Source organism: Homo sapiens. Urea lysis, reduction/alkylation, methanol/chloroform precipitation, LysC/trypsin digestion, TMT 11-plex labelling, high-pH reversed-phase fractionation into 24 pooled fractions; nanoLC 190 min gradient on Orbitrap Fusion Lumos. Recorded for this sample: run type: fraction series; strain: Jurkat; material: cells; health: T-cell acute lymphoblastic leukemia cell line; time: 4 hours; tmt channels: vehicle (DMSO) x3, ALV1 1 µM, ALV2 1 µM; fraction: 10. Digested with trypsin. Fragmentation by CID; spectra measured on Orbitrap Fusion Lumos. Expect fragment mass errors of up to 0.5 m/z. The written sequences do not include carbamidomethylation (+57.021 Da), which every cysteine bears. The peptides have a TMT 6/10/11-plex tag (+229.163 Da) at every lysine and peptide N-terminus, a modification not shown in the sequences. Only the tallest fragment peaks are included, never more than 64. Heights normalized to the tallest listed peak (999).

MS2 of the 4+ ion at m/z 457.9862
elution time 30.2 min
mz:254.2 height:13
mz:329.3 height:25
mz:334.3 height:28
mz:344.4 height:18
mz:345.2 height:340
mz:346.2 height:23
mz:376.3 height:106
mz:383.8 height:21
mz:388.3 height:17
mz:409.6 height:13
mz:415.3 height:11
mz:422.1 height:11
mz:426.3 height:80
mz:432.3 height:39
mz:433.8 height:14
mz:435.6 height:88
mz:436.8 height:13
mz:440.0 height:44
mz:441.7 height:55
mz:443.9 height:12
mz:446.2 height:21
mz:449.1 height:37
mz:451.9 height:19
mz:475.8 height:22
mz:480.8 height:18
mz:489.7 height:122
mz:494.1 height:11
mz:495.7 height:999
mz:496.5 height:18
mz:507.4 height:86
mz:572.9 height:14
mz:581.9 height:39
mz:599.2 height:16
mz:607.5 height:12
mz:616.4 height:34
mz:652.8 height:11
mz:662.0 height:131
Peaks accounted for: 376.3: y1 +K, 507.4: y2 +M, 334.3: y3 2+ +C, 426.3: y5 2+ +PS, 495.7: y10 3+, 345.2: b1 +D, 581.9: b8 2+, 662.0: b9 2+ +C, 489.7: b6 2+ or y10-H2O 3+
Potential peptides:
#1 DPHVHYPSCMK, 0.95
Mods: only the fixed ones; Explained intensity: 75%; Cleavages seen: 5 of 10; Source protein: Glucocorticoid-induced transcript 1 protein (GLCCI1, Q86VQ1); Position in protein: 188-198; Organism: Homo sapiens